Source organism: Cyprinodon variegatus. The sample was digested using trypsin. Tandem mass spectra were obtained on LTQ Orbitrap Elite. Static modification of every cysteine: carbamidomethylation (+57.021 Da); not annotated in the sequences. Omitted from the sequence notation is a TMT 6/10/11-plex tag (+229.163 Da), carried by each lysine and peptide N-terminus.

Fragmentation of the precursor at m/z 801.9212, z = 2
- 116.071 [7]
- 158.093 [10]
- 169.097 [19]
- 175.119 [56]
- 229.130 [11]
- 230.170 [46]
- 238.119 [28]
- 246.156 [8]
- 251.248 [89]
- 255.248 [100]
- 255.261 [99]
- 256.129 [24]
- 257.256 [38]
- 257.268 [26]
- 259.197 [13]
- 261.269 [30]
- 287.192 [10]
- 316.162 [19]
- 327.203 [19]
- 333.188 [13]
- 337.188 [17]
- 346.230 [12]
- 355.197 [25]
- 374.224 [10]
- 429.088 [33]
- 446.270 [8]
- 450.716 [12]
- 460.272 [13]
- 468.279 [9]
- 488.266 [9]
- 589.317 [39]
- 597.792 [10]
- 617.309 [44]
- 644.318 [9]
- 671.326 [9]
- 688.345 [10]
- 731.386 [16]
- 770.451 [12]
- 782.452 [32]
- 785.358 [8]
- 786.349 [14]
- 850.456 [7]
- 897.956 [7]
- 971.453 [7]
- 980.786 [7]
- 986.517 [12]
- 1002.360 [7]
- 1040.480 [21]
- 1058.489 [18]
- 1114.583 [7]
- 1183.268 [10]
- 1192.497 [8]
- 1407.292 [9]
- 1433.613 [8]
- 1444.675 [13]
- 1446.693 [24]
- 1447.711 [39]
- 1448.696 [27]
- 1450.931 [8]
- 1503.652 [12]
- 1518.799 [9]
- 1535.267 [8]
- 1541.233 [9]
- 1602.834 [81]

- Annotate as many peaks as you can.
  y1 +R (175.119), y2 +A (246.156), y3 +S (333.188), y4 +I (446.270), y10 (986.517), b1 +G (287.192), b2 +S (374.224), b3 +N (488.266), b4 +E (617.309), b5 +A (688.345), b8 +DPA (971.453), b9 +S (1058.489), y1-NH3 (158.093), y2-NH3 (229.130), y3-NH3 (316.162), y8-H2O (782.452), b5-NH3 (671.326), b6-H2O (785.358), b6-NH3 (786.349), b9-H2O (1040.480), a1 (259.197), a2 (346.230), a3 (460.272), a4 (589.317), p (1602.834), internal PAS-H2O (238.119), internal PAS (256.129), internal PASV (355.197), internal PASVI (468.279), tag ion (230.170)

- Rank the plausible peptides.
  GSNEADPASVISAR
Certainty: 0.99